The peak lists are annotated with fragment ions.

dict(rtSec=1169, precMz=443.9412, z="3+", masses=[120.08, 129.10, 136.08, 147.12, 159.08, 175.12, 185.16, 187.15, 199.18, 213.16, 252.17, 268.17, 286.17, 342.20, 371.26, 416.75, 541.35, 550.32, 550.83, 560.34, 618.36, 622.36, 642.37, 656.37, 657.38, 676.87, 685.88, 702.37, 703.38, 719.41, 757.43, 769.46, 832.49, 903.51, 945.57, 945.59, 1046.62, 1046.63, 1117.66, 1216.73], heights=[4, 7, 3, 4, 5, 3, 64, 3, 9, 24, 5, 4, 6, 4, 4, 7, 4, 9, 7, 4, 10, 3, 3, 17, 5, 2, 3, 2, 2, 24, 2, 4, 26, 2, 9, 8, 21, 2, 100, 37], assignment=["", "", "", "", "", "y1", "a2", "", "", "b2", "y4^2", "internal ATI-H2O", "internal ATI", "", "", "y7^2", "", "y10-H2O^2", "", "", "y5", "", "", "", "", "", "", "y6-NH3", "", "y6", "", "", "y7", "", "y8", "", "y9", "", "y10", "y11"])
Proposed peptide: IVATILTDSKLR (0.99)
Chemical formula: C59H108N16O18; Mass error: -0.7 ppm; Share of listed intensity explained: 75%; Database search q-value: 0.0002; Residues the ladder does not order: S9-L11

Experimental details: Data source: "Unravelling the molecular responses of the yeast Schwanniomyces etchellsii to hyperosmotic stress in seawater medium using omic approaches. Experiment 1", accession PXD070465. The sample: organism: Schwanniomyces etchellsii; strain: CECT 11406; material: yeast cells. The proteins had been digested by trypsin. MS used: TripleTOF 6600+.